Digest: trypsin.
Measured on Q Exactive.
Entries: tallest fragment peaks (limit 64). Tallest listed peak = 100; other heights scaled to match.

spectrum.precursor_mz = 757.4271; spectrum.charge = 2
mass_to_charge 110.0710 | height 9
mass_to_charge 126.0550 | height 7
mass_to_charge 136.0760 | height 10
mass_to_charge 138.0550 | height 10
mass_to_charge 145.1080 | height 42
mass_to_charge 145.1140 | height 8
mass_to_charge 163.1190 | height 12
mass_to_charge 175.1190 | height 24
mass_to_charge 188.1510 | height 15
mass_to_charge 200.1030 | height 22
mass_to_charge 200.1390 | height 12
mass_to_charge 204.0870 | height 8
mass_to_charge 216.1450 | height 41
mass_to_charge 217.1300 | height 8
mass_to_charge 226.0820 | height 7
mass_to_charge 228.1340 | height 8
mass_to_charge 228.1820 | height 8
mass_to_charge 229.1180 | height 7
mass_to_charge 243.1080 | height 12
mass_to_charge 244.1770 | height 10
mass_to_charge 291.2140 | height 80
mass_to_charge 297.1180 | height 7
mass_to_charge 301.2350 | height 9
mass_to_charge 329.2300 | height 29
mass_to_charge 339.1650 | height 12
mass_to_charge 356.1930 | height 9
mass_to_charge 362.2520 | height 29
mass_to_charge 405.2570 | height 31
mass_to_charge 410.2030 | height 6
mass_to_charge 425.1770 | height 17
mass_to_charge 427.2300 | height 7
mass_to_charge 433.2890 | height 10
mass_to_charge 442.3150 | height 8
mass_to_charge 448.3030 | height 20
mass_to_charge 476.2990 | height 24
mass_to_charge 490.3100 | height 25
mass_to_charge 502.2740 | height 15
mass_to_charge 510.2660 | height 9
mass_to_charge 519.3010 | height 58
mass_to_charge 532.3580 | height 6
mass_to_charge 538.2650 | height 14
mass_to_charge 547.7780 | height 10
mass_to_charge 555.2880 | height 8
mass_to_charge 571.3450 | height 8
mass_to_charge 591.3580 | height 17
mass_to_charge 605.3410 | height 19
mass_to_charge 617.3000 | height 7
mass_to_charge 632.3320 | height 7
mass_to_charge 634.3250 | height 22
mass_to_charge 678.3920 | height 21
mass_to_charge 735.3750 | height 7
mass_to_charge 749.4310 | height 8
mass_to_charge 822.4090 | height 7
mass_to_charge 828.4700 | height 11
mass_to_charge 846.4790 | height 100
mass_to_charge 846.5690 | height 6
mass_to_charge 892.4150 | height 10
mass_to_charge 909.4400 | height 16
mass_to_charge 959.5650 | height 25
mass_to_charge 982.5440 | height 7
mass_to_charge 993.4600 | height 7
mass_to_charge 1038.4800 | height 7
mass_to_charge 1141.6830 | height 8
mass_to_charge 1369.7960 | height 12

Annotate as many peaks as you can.
291.2140 is y1 +K[+144.1021], 362.2520 is y2 +A, 433.2890 is y3 +A, 490.3100 is y4 +G, 591.3580 is y5 +T, 678.3920 is y6 +S, 749.4310 is y7 +A, 846.4790 is y8 +P, 959.5650 is y9 +I, 200.1030 is b3 +GAA, 555.2880 is b6 +QNI, 828.4700 is y8-H2O, 425.1770 is b5-NH3, 538.2650 is b6-NH3, 356.1930 is int(QNI), 427.2300 is int(AQNI), 145.1080 is tag ion

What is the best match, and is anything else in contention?
GAAQNIIPASTGAAK[+144.1021] - 99%

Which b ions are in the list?
b3 and b6.

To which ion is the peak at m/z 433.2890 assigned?
m/z 433.2890 represents y3, namely the last 3 residues (AAK), charge 1+.

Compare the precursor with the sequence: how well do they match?
The theoretical m/z is 757.4264, which gives an error of +1.0 ppm.